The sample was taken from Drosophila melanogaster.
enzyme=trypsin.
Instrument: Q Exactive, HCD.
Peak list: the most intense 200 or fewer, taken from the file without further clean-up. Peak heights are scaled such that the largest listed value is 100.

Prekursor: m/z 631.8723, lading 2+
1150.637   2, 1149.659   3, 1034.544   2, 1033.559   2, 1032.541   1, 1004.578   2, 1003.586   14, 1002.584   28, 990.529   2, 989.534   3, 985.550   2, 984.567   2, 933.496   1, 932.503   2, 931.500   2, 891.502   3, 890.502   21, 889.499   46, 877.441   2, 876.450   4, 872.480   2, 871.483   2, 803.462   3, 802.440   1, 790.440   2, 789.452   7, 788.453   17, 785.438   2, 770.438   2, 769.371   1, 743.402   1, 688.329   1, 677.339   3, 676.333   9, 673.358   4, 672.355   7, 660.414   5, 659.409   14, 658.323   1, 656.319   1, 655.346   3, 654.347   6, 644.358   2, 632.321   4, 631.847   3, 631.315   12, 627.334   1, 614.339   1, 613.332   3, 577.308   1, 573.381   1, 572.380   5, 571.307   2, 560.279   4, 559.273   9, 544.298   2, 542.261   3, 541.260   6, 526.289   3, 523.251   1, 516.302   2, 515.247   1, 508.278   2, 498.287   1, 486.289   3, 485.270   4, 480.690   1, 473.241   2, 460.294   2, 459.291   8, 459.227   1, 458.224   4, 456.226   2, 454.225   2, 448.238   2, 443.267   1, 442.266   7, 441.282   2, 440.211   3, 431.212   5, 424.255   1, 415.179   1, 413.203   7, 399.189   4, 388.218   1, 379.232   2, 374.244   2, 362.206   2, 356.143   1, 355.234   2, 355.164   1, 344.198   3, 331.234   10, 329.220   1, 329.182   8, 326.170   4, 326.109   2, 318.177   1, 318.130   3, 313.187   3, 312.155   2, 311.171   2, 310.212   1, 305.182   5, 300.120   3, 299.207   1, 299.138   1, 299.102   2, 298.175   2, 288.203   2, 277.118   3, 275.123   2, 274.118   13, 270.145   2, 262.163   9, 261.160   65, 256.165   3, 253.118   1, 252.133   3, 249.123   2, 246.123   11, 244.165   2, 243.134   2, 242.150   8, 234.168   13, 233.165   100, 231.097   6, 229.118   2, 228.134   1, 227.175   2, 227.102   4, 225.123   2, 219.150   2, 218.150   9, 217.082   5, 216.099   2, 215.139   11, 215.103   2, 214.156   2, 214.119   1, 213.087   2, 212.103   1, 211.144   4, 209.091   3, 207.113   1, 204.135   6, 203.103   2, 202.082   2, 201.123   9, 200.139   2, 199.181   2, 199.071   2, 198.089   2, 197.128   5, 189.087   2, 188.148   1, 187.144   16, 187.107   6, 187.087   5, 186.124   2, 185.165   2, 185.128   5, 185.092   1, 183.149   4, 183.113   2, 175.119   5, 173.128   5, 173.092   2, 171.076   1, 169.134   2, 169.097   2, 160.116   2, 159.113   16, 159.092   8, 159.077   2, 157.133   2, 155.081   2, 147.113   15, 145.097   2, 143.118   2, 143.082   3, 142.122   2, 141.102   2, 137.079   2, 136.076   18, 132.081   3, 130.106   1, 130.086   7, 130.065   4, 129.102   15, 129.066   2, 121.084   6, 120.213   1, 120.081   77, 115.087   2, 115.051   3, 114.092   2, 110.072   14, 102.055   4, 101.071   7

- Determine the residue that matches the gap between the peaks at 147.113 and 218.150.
  The spacing of 71.037 matches alanine (A), whose residue mass is 71.037.

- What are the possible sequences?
  - LFITESLQIAK | high

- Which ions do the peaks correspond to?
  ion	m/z
immonium Q	101.07
immonium E	102.06
immonium F	120.08
immonium F 13C	121.08
y1-H2O	129.10
y1-NH3	130.09
y1-H2O 13C	130.11
y1	147.11
internal-IA-CO	157.13
internal-IA	185.13
internal-IT-CO	187.14
internal-IT-CO 13C	188.15
internal-ES-CO	189.09
internal-IT-H2O	197.13
internal-ES-H2O	199.07
y2-H2O	200.14
y2-NH3	201.12
internal-TE-CO	203.10
internal-TE-H2O	213.09
internal-LQ-CO	214.16
internal-IT	215.14
internal-ES	217.08
y2	218.15
y2 13C	219.15
internal-TE	231.10
a2	233.17
a2 13C	234.17
internal-LQ	242.15
b2	261.16
b2 13C	262.16
internal-TES-H2O	300.12
internal-SLQ-H2O	311.17
internal-QIA	313.19
internal-TES	318.13
internal-SLQ	329.18
y3	331.23
internal-FIT-H2O	344.20
internal-LQI	355.23
internal-FIT	362.21
b3	374.24
internal-ITES	431.21
y4-H2O	441.28
y4-NH3	442.27
y4-NH3 13C	443.27
internal-ESLQ	458.22
internal-ESLQ 13C	459.23
y4	459.29
y4 13C	460.29
y5	572.38
y5 13C	573.38
y6	659.41
y6 13C	660.41
y7-H2O	770.44
y7	788.45
y7 13C	789.45
y8-H2O	871.48
y8-H2O 13C	872.48
y8	889.50
y8 13C	890.50
y8 13C2	891.50
b8	932.50
y9-H2O	984.57
y9-NH3	985.55
y9	1002.58
y9 13C	1003.59
y10	1149.66

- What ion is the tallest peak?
  The signal at m/z 233.165 is annotated a2: the first 2 residues (LF), charge 1+, minus CO.